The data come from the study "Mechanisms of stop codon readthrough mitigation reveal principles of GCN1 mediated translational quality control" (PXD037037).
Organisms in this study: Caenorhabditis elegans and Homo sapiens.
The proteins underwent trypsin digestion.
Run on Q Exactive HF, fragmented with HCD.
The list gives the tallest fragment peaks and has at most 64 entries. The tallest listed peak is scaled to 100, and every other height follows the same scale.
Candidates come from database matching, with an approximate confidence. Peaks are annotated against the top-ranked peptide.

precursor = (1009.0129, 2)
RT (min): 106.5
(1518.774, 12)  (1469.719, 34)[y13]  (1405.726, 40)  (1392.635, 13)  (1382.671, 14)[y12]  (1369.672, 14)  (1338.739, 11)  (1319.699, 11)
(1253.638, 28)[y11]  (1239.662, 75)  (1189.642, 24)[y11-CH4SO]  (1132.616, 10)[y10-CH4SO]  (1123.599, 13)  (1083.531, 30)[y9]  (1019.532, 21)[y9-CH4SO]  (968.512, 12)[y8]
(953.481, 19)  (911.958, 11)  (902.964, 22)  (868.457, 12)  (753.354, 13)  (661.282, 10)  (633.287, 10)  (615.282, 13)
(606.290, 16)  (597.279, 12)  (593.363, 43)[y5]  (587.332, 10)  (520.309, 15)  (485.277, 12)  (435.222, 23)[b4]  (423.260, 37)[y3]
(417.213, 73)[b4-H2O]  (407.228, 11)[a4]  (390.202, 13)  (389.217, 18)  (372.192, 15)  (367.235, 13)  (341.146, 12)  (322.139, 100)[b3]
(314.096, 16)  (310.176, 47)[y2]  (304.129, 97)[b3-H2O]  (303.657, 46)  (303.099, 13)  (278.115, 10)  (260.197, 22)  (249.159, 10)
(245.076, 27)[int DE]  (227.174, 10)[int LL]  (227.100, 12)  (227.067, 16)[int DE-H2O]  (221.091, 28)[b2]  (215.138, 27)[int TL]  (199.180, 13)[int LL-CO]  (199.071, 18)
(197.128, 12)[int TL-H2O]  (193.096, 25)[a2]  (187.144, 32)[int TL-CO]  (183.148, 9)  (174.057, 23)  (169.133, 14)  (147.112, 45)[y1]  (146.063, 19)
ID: GYTLLSEGIDEM(ox)VGIIYK
P(correct): 0.99
Theoretical neutral mass: 2016.0125 Da
Share of listed intensity explained: 56%
Bond coverage: 12 of 17
Neutral mass: 2016.011 Da